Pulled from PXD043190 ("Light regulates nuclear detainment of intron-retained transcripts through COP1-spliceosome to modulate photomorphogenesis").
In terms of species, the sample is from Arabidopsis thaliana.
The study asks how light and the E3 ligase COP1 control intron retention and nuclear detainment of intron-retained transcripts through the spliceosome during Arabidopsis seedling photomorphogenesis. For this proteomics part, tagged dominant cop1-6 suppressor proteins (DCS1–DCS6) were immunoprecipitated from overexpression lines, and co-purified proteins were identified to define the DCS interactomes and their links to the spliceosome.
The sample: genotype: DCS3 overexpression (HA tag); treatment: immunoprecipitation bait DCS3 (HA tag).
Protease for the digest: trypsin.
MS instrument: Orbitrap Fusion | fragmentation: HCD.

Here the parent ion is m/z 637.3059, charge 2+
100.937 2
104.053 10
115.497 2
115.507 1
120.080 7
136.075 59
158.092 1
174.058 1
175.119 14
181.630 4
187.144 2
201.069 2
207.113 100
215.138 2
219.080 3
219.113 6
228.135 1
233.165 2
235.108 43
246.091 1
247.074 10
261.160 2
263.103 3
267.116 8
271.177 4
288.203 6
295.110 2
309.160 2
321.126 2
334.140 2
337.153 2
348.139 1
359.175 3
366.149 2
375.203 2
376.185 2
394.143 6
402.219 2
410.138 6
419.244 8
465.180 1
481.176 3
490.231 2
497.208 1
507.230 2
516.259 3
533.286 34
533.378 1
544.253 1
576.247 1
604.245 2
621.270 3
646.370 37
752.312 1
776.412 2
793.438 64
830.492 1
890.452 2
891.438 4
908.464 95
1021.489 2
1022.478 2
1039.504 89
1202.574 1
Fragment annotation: y1 +R at 175.12; y2 +I at 288.20; y3 +M at 419.24; y4 +N at 533.29; y5 +L at 646.37; y6 +F at 793.44; y7 +D at 908.46; y8 +M at 1039.50; y9 +Y at 1202.57; b2 +AY at 235.11; b3 +M at 366.15; b4 +D at 481.18; y1-17 at 158.09; y2-17 at 271.18; y3-17 at 402.22; y4-17 at 516.26; y6-17 at 776.41; y7-18 at 890.45; y7-17 at 891.44; y8-18 at 1021.49; y8-17 at 1022.48; b3-18 at 348.14; a2 at 207.11; internal MD-28 at 219.08; internal LN at 228.14; internal FL-28 at 233.17; internal NM at 246.09; internal MD at 247.07; internal FL at 261.16; internal DF at 263.10; internal YM-28 at 267.12; internal YM at 295.11; internal LNM at 359.18; internal FLN at 375.20; internal DFL at 376.19; internal MDF at 394.14; internal YMD at 410.14; internal DFLN at 490.23; internal MDFL at 507.23; imm. M at 104.05; imm. F at 120.08; imm. Y at 136.08
Sequences that fit:
1. AYMDFLNMIR	confident
Mods: none | Precursor error: -1.8 ppm | Matched intensity: 94% | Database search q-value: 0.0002 | Residues the ladder does not order: none